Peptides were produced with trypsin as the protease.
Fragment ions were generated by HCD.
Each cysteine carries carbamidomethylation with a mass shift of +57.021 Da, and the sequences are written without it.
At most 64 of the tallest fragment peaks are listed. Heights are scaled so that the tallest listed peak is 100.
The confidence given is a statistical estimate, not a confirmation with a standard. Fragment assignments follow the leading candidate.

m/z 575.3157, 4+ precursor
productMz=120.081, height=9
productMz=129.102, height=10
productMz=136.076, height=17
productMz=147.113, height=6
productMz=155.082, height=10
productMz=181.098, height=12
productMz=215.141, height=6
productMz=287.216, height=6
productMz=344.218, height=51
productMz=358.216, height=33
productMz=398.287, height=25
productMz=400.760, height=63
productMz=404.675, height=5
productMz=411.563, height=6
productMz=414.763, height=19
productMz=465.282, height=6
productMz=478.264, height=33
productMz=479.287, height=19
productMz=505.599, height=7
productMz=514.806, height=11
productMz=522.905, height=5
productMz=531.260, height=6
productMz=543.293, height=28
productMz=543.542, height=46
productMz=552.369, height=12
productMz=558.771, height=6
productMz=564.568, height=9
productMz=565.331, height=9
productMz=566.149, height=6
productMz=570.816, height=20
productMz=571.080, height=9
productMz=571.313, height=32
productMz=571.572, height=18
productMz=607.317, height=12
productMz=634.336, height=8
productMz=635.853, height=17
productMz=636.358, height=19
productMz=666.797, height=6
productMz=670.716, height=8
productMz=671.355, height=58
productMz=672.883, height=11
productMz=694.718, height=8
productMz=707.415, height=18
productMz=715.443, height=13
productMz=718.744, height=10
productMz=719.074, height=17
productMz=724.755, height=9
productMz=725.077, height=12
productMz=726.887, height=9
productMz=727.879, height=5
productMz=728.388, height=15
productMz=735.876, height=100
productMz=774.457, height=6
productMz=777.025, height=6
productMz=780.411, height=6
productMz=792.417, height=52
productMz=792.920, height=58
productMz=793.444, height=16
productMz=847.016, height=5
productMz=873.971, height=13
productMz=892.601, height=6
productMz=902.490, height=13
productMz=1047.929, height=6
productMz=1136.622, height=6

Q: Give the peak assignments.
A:
  120.081 imm F
  129.102 y1-18
  136.076 imm Y
  147.113 y1
  358.216 b6^2
  398.287 b3
  414.763 b7^2
  478.264 y6^2
  479.287 b8^2
  514.806 b9^2
  552.369 b5
  565.331 b10^2
  570.816 precursor-18^4
  634.336 y15^3
  671.355 y10^2
  726.887 y11-18^2
  735.876 y11^2
  792.417 y12^2
  792.920 y12^2 13C

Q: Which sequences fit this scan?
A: RLKPGYLEATVDWFRRYK
Posterior probability: 99%

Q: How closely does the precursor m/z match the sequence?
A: The calculated value is m/z 575.3181, and the resulting error is -4.2 ppm.